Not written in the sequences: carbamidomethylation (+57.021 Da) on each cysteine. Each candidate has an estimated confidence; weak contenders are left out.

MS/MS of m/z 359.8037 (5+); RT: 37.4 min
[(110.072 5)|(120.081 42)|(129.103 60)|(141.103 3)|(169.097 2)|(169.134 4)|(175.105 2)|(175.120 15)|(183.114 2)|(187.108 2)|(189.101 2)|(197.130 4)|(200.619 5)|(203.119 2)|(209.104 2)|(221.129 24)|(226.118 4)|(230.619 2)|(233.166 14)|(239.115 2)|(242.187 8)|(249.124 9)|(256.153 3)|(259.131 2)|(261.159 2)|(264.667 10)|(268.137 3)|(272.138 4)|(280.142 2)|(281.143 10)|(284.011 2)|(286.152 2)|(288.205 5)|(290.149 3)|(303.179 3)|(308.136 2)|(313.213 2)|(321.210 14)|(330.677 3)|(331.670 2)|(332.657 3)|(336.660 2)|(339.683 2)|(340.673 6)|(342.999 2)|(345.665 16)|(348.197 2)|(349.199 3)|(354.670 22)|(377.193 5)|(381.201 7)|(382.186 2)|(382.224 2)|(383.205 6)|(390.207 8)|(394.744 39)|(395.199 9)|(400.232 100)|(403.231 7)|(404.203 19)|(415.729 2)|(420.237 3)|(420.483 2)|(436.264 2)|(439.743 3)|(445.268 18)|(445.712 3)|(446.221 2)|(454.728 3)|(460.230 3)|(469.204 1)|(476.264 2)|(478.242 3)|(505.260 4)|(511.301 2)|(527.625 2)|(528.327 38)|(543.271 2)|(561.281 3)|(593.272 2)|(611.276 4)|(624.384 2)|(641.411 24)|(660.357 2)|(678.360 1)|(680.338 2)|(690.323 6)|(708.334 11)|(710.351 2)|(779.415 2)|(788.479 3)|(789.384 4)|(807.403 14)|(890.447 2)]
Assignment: VPAAHTTEVTFLKPQR [0.99]
Modified residues: none
Chemical formula: C81H131N23O23
Source protein: Protein cordon-bleu (COBL, O75128)
Organism: Homo sapiens
Stretches of unproven order: V1-P2, A3-H5
Identified fragments: y(1) +R 175.120 | y(2) +Q 303.179 | y(3) +P 400.232 | y(3) 2+ 200.619 | y(4) +K 528.327 | y(4) 2+ 264.667 | y(5) +L 641.411 | y(5) 2+ 321.210 | y(6) +F 788.479 | y(6) 2+ 394.744 | y(7) 2+ +T 445.268 | b(2) +VP 197.130 | b(5) +AAH 476.264 | b(7) +TT 678.360 | b(7) 2+ 339.683 | b(8) +E 807.403 | b(8) 2+ 404.203 | y(2)-NH3 286.152 | y(3)-H2O 382.224 | y(3)-NH3 383.205 | y(4)-NH3 511.301 | y(4)-NH3 2+ 256.153 | y(5)-NH3 624.384 | y(7)-H2O 2+ 436.264 | b(7)-H2O 2+ 330.677 | b(8)-H2O 2+ 395.199 | a(2) 169.134 | int(PA-CO) 141.103 | int(PA) 169.097 | int(AH) 209.104 | int(TF-CO) 221.129 | int(PQ) 226.118 | int(FL-CO) 233.166 | int(HT) 239.115 | int(LK) 242.187 | int(TF) 249.124 | int(FL) 261.159 | int(AAH) 280.142 | int(PAAH) 377.193 | int(HTTE) 469.204 | int(PAAHT) 478.242 | immonium H 110.072 | immonium F 120.081

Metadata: Taxon: Homo sapiens. Digest: trypsin. Fragmented using HCD.